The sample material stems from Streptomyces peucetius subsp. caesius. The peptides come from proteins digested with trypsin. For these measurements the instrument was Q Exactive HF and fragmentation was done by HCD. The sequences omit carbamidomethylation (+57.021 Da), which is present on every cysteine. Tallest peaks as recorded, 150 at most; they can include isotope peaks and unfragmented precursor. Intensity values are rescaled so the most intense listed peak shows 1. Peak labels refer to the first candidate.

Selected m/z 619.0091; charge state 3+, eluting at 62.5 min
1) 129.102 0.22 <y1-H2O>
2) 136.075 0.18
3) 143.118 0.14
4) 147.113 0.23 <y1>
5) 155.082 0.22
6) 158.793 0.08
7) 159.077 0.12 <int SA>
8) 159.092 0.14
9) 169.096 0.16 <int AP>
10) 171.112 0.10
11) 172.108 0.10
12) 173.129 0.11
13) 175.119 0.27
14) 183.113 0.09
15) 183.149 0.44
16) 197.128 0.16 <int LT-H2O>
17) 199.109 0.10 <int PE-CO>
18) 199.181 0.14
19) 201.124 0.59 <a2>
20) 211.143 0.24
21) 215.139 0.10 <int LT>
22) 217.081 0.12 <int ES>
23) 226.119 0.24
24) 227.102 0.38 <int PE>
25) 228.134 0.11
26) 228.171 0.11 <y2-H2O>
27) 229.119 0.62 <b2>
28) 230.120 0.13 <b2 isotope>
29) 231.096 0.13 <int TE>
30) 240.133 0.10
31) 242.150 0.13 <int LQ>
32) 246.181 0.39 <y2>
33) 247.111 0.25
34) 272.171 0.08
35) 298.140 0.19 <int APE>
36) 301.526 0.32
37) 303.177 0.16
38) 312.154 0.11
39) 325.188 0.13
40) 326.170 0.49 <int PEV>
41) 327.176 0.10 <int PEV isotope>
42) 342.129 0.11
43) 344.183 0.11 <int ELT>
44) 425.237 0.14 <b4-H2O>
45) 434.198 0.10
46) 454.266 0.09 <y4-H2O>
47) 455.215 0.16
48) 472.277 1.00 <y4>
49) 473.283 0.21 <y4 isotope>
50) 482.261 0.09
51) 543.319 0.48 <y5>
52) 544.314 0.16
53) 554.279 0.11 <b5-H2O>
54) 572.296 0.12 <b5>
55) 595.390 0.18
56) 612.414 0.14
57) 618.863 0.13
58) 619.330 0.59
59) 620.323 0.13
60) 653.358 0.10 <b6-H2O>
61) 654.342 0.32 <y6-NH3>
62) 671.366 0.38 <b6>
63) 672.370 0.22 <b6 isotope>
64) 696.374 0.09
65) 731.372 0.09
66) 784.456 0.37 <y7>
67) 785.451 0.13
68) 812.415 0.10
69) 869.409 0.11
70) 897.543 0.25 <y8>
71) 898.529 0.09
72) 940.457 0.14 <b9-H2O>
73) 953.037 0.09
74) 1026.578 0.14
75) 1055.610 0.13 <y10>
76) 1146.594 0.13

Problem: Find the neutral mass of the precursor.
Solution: A neutral mass of 1854.005 Da follows from (m/z − 1.00728) × 3.

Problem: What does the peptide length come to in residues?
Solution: Residue count: 17.

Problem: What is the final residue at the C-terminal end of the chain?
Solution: K, lysine.

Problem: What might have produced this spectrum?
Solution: VELTEVESALLQAPEVK
Match confidence: 99%

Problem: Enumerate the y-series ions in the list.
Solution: y1, y2, y4, y5, y7, y8 and y10.

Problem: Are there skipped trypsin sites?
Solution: Zero missed sites.

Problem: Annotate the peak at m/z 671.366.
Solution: At m/z 671.366 the ion is b6, which denotes the first 6 residues (VELTEV), charge 1+.